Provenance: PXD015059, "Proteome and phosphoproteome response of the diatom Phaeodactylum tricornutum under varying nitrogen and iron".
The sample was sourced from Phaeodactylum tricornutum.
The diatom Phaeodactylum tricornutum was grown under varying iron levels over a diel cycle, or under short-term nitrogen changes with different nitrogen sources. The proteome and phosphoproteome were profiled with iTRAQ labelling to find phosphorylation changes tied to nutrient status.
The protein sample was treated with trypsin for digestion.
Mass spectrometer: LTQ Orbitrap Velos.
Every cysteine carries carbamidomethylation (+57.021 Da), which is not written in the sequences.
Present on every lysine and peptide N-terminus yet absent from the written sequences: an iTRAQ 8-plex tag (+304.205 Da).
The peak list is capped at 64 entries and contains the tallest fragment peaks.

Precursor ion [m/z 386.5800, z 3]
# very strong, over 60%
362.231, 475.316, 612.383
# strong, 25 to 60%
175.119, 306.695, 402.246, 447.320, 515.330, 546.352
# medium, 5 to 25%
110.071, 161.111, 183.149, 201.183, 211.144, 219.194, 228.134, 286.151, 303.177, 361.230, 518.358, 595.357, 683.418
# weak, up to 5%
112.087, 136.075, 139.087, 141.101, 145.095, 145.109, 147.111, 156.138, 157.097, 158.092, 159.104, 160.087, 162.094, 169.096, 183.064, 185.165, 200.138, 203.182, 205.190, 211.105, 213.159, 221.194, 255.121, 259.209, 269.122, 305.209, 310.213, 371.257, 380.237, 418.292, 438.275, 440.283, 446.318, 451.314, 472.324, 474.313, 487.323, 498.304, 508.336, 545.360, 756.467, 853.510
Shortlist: {"GLAPLVQR": 0.99}
Molecular formula: C45[13C]7H92N15[15N]O13; Precursor error: -4.6 ppm; Backbone bonds with an ion: 7 of 7; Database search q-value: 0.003; Source protein: Uncharacterized protein (PTTT1_LOCUS26435, A0A8J9X7I4); Protein positions: 237-244; Organism: Phaeodactylum tricornutum
Peaks accounted for: 112.087 (Imm-R-NH3) | 141.101 (int(AP-CO)) | 158.092 (y1-NH3) | 169.096 (int(AP)) | 175.119 (y1) | 183.149 (int(PL-CO)) | 185.165 (int(LV-CO)) | 200.138 (int(VQ-CO)) | 211.144 (int(PL)) | 213.159 (int(LV)) | 228.134 (int(VQ)) | 286.151 (y2-NH3) | 303.177 (y2) | 306.695 (y5(2+)) | 310.213 (int(PLV)) | 362.231 (b1) | 402.246 (y3) | 447.320 (a2) | 475.316 (b2) | 498.304 (y4-NH3) | 515.330 (y4) | 518.358 (a3) | 546.352 (b3) | 595.357 (y5-NH3) | 612.383 (y5) | 683.418 (y6)